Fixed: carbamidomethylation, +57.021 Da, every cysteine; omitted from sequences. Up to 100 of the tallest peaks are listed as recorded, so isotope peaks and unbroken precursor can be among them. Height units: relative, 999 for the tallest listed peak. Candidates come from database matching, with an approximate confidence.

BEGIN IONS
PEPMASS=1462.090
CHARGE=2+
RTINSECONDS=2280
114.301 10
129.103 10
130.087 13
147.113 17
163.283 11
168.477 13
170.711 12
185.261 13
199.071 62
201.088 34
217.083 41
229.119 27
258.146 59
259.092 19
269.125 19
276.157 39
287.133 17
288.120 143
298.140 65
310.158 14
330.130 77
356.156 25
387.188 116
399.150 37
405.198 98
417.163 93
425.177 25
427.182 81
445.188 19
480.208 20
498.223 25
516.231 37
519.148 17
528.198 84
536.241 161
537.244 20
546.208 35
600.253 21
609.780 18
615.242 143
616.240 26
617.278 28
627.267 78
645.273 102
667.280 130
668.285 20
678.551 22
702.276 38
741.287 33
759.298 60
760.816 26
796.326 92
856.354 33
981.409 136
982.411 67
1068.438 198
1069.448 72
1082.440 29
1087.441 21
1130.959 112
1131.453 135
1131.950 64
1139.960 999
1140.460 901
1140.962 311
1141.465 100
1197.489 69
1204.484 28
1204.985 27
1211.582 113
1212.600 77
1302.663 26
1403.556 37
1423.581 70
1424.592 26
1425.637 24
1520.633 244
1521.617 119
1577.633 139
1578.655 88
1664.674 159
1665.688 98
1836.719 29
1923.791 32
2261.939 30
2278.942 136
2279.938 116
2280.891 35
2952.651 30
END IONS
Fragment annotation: 147.113: y1, 276.157: y2, 405.198: y3, 536.241: y4, 667.280: y5, 796.326: y6, 981.409: y8, 1068.438: y9, 1197.489: y10, 1423.581: y12, 1520.633: y13, 1577.633: y14, 1664.674: y15, 1836.719: y17, 1923.791: y18, 2278.942: y23, 1139.960: y23^2, 1204.484: y24^2, 229.119: b2, 445.188: b4, 516.231: b5, 645.273: b6, 856.354: b9, 1087.441: b12, 1403.556: b16, 129.103: y1-H2O, 130.087: y1-NH3, 258.146: y2-H2O, 387.188: y3-H2O, 1082.440: y22-H2O^2, 1130.959: y23-H2O^2, 298.140: b3-H2O, 427.182: b4-H2O, 498.223: b5-H2O, 627.267: b6-H2O, 617.278: a6, 199.071: internal-SE-H2O, 201.088: internal-EA, 217.083: internal-SE, 259.092: internal-EE, 269.125: internal-PGGG, 288.120: internal-SEA, 330.130: internal-EAE, 356.156: internal-PGGGS, 417.163: internal-SEAE, 537.244: y4 M+1, 668.285: y5 M+1, 982.411: y8 M+1, 1069.448: y9 M+1, 1131.453: y23-H2O^2 M+1, 1131.950: y23-H2O^2 M+2, 1140.460: y23^2 M+1, 1140.962: y23^2 M+2, 1141.465: y23^2 M+3, 1204.985: y24^2 M+1, 1424.592: y12 M+1, 1665.688: y15 M+1, 2279.938: y23 M+1
Sequence: EVSEAEPGGGSSGDSGPPEESGQEMMEEK, confident
Mods: none | Calculated mass: 2922.1655 Da | Bond coverage: 20 of 28 | From protein: Eukaryotic peptide chain release factor GTP-binding subunit ERF3B (GSPT2, Q8IYD1) | Taxon: Homo sapiens | Observed mass: 2922.165 Da | Residues the ladder does not order: E1-V2, S3-E4, P7-G9, G10-S11, G13-D14, P18-E19, G22-Q23

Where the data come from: Species: Homo sapiens. Digestion was done with trypsin. Peptide fragmentation: HCD.